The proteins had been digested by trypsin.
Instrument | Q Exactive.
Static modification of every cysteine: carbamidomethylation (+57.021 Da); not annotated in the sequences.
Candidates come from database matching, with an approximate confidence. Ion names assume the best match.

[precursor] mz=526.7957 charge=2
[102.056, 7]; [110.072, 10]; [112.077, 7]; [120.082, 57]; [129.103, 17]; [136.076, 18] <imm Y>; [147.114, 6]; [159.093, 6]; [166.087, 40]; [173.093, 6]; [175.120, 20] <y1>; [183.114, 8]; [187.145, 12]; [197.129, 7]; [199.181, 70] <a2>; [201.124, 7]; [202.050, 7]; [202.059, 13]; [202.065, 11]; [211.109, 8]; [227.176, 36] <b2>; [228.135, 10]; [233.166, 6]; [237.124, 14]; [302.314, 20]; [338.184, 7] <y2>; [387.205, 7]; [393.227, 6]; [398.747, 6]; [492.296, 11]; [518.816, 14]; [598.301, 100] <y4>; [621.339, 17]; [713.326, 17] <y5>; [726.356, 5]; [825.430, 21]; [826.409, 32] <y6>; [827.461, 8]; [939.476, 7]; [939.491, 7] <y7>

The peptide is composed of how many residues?
Peptide length = 8 residues.

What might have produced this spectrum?
LLLDPYYR
Confidence: 95%
Close rivals: ILLDPYYR (prob. 5%)
These differ only by I and L, which have the same mass.

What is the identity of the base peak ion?
Assignment for m/z 598.301: y4, i.e. the last 4 residues (PYYR), charge 1+.

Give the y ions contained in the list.
y1, y2, y4, y5, y6 and y7.

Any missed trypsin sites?
Count: 0.